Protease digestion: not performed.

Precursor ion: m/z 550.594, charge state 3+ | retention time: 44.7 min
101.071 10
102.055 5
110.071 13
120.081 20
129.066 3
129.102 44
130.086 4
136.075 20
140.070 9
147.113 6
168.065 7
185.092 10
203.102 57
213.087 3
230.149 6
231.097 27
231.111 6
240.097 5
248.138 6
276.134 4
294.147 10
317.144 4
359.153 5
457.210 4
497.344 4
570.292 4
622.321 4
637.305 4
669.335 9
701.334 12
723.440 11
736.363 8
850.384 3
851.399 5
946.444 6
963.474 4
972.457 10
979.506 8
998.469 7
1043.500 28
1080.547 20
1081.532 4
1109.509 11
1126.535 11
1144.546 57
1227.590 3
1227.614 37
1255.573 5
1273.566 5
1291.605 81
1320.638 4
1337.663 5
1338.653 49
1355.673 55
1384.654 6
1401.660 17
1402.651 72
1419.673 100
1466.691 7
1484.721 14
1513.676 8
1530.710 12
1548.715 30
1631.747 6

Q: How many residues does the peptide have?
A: 13 residues in total.

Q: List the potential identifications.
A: TEQFTAMRDLYM[Oxidation]K (0.99)

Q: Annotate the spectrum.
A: 147.11 -> y1, 294.15 -> y2, 457.21 -> y3, 570.29 -> y4, 972.46 -> y7, 1043.50 -> y8, 1144.55 -> y9, 1291.61 -> y10, 1419.67 -> y11, 1548.72 -> y12, 231.10 -> b2, 359.15 -> b3, 129.10 -> y1-H2O, 130.09 -> y1-NH3, 230.15 -> y2-CH4SO, 979.51 -> y8-CH4SO, 1080.55 -> y9-CH4SO, 1126.54 -> y9-H2O, 1227.61 -> y10-CH4SO, 637.31 -> y10-H2O^2+, 1355.67 -> y11-CH4SO, 1401.66 -> y11-H2O, 1402.65 -> y11-NH3, 701.33 -> y11-H2O^2+, 1484.72 -> y12-CH4SO, 1530.71 -> y12-H2O, 213.09 -> b2-H2O, 203.10 -> a2, 248.14 -> int(QF-CO), 276.13 -> int(QF), 101.07 -> Q immonium, 102.06 -> E immonium, 120.08 -> F immonium, 136.08 -> Y immonium

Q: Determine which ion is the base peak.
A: The peak at m/z 1419.673 is assigned to y11, which represents the last 11 residues (QFTAMRDLYMK), charge 1+.

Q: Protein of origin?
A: Ras-related protein Rap-1A (RAP1A, P62833), residues 61 to 73; the same sequence is also encoded elsewhere (other genes: 2).

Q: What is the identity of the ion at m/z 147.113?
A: Ion y1 is the peak at m/z 147.113: the last residue (K), charge 1+.